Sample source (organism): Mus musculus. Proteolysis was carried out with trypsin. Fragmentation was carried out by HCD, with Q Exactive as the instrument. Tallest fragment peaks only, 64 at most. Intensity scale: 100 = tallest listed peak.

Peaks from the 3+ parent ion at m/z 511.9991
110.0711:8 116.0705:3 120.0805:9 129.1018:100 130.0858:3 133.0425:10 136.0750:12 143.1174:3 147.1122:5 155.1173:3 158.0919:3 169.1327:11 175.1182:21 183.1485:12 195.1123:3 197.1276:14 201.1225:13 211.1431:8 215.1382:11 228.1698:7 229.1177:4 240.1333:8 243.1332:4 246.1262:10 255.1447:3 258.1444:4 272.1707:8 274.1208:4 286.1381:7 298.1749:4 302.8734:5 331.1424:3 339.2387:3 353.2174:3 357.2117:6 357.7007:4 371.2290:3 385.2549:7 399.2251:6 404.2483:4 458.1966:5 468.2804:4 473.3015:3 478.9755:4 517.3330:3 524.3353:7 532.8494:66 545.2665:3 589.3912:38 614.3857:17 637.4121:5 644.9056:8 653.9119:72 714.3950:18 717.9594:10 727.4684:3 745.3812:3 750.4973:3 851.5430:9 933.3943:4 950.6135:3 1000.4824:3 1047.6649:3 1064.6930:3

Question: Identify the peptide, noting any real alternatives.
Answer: VKELPVTLLRPLR
Estimated confidence: 98%

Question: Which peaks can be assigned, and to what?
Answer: 653.9119 (y11++), 532.8494 (y9++), 589.3912 (y10++), 175.1182 (y1), 197.1276 (PV internal), 201.1225 (VT internal), 215.1382 (TL internal), 169.1327 (PV-CO internal), 717.9594 (y12++), 851.5430 (y7-NH3), 644.9056 (y11-H2O++), 240.1333 (KE-H2O internal), 211.1431 (b2-NH3), 385.2549 (y3), 228.1698 (b2), 357.2117 (b3), 637.4121 (y5-NH3), 258.1444 (KE internal), 298.1749 (PVT internal), 478.9755 (y12+++), 468.2804 (KELP internal), 243.1332 (EL internal), 1047.6649 (y9-NH3), 1064.6930 (y9), 158.0919 (y1-NH3), 950.6135 (y8-NH3), 371.2290 (KEL internal), 353.2174 (KEL-H2O internal), 750.4973 (y6-NH3)